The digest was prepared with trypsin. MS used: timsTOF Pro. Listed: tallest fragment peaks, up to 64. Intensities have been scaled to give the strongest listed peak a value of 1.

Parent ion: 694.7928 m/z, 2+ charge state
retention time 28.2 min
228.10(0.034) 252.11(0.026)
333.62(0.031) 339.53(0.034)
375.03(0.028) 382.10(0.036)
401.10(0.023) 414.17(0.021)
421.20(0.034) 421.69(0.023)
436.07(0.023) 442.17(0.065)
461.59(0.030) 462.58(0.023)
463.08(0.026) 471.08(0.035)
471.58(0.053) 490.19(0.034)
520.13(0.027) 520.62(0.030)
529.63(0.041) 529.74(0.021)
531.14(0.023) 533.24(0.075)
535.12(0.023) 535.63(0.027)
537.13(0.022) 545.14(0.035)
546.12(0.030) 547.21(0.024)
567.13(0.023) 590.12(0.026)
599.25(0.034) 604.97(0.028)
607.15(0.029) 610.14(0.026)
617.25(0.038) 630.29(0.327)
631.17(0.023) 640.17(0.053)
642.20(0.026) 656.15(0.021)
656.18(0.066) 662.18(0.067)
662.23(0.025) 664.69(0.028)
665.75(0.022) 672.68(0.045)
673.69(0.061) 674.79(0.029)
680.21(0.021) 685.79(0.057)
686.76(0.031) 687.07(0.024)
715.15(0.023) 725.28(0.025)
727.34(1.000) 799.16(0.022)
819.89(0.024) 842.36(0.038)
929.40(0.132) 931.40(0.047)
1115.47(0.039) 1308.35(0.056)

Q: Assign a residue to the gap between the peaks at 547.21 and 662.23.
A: The gap equals 115.02 and corresponds to aspartate (D), which has a residue mass of 115.03.

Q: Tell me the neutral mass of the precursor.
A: 1387.571 Da, where the mass equals 2 times (m/z − 1.00728).

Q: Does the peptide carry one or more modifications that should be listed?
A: Yes. Reportable: carbamidomethylation on C11.

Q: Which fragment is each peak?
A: 421.20 = internal-PPPE, 421.69 = y7^2, 442.17 = b4-H2O, 533.24 = y4, 547.21 = b5, 630.29 = y5, 662.23 = b6, 685.79 = prec-H2O^2, 727.34 = y6, 842.36 = y7, 929.40 = y8, 1115.47 = y9

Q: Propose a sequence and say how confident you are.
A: DGTWSDPPPEC[Carbamidomethyl]K (99%)

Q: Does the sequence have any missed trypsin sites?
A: Missed cleavages: none.

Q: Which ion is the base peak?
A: m/z 727.34 represents y6, namely the last 6 residues (PPPECK), charge 1+.